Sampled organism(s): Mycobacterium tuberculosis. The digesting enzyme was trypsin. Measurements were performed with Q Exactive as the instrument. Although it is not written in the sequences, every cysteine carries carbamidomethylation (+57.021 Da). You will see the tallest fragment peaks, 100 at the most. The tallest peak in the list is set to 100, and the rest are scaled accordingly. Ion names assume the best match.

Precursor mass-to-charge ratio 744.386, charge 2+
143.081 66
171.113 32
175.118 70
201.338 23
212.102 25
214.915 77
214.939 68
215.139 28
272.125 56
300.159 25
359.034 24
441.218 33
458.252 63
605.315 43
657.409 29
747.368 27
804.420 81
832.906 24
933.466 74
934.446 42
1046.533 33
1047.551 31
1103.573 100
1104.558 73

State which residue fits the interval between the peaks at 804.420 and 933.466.
The gap is 129.046, which matches glutamate (E), residue mass 129.043.

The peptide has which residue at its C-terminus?
Arginine, symbol R.

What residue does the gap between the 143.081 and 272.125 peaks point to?
Observed difference: 129.044. Matching residue: glutamate (E). Residue mass: 129.043.

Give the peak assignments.
175.12 y1 | 458.25 y3 | 605.32 y4 | 804.42 y7 | 933.47 y8 | 1046.53 y9 | 1103.57 y10 | 143.08 b2 | 272.13 b3 | 441.22 y3-NH3 | 171.11 int LG | 300.16 int ELG

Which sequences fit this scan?
AAELGLEGAAFPWR (0.99)